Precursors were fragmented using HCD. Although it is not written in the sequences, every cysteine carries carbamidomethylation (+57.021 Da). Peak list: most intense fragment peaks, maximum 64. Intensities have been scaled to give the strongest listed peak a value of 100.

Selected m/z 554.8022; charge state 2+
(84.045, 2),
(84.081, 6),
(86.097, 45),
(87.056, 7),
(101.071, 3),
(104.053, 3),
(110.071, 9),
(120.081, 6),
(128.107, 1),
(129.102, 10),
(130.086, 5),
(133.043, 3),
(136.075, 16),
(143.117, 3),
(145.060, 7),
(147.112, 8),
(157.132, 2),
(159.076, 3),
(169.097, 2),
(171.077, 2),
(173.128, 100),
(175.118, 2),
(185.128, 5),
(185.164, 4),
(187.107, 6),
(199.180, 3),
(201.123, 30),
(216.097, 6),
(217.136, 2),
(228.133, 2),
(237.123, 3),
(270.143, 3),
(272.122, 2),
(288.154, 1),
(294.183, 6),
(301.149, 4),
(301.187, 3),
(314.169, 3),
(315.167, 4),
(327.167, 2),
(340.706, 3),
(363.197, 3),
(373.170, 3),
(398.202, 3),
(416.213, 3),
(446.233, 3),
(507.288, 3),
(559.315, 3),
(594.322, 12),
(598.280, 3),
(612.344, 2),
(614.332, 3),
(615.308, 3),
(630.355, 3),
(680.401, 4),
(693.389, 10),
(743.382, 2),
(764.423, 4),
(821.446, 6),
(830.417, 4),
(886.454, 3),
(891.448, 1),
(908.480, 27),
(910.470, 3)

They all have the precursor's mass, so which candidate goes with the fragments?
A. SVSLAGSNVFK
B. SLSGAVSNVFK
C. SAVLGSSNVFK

Choose B, SLSGAVSNVFK. In terms of matched b and y ions, the counts are 5 for A, 11 for B and 5 for C.

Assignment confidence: confident
Peaks accounted for:
84.081 Imm-K-NH3
86.097 Imm-L/I
87.056 Imm-N
120.081 Imm-F
129.102 y1-H2O
130.086 y1-NH3
145.060 internal SG
147.112 y1
169.097 internal VS-H2O
173.128 a2
187.107 internal VS
201.123 b2
216.097 internal SGA
228.133 internal GAV
270.143 b3-H2O
288.154 b3
294.183 y2
301.149 internal VSN
315.167 internal SGAV
327.167 b4-H2O
398.202 b5-H2O
416.213 b5
446.233 y9-NH3 2+
507.288 y4
594.322 y5
693.389 y6
764.423 y7
821.446 y8
891.448 y9-NH3
908.480 y9